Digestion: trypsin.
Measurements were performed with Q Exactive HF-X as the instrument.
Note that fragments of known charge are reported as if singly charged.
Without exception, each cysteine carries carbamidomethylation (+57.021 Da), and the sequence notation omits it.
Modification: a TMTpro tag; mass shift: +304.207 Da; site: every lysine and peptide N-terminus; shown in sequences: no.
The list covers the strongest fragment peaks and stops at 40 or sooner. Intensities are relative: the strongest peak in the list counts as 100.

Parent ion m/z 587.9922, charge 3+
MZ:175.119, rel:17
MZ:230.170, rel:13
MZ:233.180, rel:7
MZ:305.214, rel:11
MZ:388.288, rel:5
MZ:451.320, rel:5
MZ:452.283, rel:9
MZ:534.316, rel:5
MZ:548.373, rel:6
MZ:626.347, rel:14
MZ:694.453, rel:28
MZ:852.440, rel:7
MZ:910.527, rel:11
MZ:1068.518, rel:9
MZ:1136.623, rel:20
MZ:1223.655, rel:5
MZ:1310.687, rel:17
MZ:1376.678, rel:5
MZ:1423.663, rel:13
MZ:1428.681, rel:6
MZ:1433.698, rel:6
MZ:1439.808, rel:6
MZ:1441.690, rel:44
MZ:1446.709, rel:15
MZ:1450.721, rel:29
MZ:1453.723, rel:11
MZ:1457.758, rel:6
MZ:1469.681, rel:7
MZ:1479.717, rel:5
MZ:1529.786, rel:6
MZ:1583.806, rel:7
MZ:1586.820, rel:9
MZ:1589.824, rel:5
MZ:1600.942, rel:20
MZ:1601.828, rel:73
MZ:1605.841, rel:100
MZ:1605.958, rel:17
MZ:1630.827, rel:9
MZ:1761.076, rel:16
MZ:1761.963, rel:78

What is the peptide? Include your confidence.
FSSPETDSKR (99%)

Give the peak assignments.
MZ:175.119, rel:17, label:y1
MZ:230.170, rel:13, label:n/a
MZ:233.180, rel:7, label:n/a
MZ:305.214, rel:11, label:whole tag
MZ:388.288, rel:5, label:n/a
MZ:451.320, rel:5, label:n/a
MZ:452.283, rel:9, label:b1
MZ:534.316, rel:5, label:n/a
MZ:548.373, rel:6, label:n/a
MZ:626.347, rel:14, label:b3
MZ:694.453, rel:28, label:y3
MZ:852.440, rel:7, label:b5
MZ:910.527, rel:11, label:y5
MZ:1068.518, rel:9, label:b7
MZ:1136.623, rel:20, label:y7
MZ:1223.655, rel:5, label:y8
MZ:1310.687, rel:17, label:y9
MZ:1376.678, rel:5, label:n/a
MZ:1423.663, rel:13, label:n/a
MZ:1428.681, rel:6, label:n/a
MZ:1433.698, rel:6, label:n/a
MZ:1439.808, rel:6, label:n/a
MZ:1441.690, rel:44, label:n/a
MZ:1446.709, rel:15, label:n/a
MZ:1450.721, rel:29, label:n/a
MZ:1453.723, rel:11, label:n/a
MZ:1457.758, rel:6, label:n/a
MZ:1469.681, rel:7, label:n/a
MZ:1479.717, rel:5, label:n/a
MZ:1529.786, rel:6, label:n/a
MZ:1583.806, rel:7, label:n/a
MZ:1586.820, rel:9, label:n/a
MZ:1589.824, rel:5, label:n/a
MZ:1600.942, rel:20, label:n/a
MZ:1601.828, rel:73, label:n/a
MZ:1605.841, rel:100, label:n/a
MZ:1605.958, rel:17, label:n/a
MZ:1630.827, rel:9, label:n/a
MZ:1761.076, rel:16, label:n/a
MZ:1761.963, rel:78, label:precursor

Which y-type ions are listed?
y1, y3, y5, y7, y8 and y9.

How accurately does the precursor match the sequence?
A theoretical m/z of 587.9924 puts the error at -0.4 ppm.

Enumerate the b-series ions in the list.
b1, b3, b5 and b7.

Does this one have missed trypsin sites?
1: after K9.